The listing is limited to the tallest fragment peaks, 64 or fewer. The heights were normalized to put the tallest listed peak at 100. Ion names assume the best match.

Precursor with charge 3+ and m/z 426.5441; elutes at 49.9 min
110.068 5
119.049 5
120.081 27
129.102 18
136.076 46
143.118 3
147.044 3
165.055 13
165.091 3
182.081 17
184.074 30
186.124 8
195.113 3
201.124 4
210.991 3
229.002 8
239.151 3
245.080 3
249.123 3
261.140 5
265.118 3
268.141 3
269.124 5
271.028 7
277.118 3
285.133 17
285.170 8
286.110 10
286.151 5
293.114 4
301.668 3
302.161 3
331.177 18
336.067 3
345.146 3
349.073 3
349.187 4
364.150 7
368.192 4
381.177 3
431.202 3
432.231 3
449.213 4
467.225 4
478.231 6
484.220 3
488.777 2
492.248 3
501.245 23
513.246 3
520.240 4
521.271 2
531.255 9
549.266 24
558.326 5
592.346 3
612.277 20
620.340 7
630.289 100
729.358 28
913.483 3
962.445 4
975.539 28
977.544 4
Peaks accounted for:
182.081	y1
345.146	y2
501.245	y3
630.289	y4
729.358	y5
186.124	b2
349.187	b3
478.231	b4
549.266	b5
484.220	y3-NH3
612.277	y4-H2O
331.177	b3-H2O
531.255	b5-H2O
521.271	a5
265.118	int YE-CO
268.141	int ER-H2O
286.151	int ER
293.114	int YE
364.150	int YEA
431.202	int ERY-H2O
449.213	int ERY
492.248	int KYEA
136.076	Imm-Y
Best match: GKYEAVERYY, 0.99
Modified residues: none
Molecular formula: C59H84N14O18
Monoisotopic mass: 1276.6088 Da
Precursor mass error: +1.3 ppm
Matched intensity: 55%
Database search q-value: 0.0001
Protein: Kinesin light chain 4 (KLC4, Q9NSK0)
Measured neutral mass: 1276.610 Da
Residues the ladder does not order: G1-K2

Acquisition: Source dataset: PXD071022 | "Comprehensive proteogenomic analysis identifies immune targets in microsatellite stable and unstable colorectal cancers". The sample derives from Homo sapiens. Sample conditions: material: primary tumor tissue (colon); clinical group: colorectal adenocarcinoma; extract: HLA class I peptides (W6/32 immunoprecipitation). Data were acquired on peptides that had not been treated with a protease. The measurements were made on Orbitrap Ascend.